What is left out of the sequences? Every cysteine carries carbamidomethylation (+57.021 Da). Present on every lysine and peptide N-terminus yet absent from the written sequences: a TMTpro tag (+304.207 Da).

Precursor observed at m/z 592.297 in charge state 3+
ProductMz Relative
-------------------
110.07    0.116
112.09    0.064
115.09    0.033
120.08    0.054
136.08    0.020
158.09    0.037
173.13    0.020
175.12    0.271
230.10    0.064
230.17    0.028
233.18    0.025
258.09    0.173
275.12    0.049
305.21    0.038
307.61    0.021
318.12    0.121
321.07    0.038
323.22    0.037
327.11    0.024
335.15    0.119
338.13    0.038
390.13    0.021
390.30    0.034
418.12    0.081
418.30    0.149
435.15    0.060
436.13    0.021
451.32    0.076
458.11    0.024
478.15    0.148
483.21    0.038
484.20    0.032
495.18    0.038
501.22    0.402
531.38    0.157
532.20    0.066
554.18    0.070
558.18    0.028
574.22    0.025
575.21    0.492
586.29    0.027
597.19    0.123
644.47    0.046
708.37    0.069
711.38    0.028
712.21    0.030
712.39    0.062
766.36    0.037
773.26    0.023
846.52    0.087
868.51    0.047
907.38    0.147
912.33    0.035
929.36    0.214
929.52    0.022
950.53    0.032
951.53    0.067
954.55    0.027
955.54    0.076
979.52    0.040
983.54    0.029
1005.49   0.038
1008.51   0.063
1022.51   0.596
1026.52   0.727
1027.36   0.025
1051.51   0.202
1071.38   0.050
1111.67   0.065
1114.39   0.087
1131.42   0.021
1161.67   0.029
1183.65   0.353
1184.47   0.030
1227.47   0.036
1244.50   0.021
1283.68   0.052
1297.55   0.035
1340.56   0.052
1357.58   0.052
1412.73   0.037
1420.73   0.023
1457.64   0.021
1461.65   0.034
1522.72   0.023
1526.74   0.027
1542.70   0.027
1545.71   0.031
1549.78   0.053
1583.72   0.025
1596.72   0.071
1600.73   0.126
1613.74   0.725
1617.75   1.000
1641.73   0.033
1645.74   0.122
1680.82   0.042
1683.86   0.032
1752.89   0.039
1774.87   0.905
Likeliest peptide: ILISDSLDPCCR plus a sodium ion in place of a proton (+21.982 Da), site not determined
How sure: good
Source protein: D-3-phosphoglycerate dehydrogenase (Phgdh, O08651)
Peak annotations: y1+ (175.12), y2+ (335.15), y3+ (495.18), y7+ (907.38), y9+ (1131.42), y10+ (1244.50), y11+ (1357.58), b1+ (418.30), b2+ (531.38), b3+ (644.47), b5+ (868.51), b6+ (955.54), b8+ (1183.65), y1-NH3+ (158.09), y2-NH3+ (318.12), y3-NH3+ (478.15), y4-H2O+ (574.22), y4-NH3+ (575.21), y8-NH3+ (1027.36), y9-NH3+ (1114.39), y10-NH3+ (1227.47), y11-NH3+ (1340.56), a1+ (390.30), precursor-H2O+++ (586.29), precursor+ (1774.87), int ISD[Cation:Na] (338.13), int PCC (418.12), imm(R-NH3) (112.09), tag ion (305.21)

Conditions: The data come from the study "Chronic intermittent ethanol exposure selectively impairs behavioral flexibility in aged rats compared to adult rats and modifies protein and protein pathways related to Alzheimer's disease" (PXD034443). The sample originates from Rattus norvegicus. Recorded for this sample: material: hippocampus; time: aged (70 weeks old at start); tmt mix: ethanol gavage and water gavage rats; fraction: 17. The enzyme used for digestion was trypsin. For these measurements the instrument was Q Exactive HF.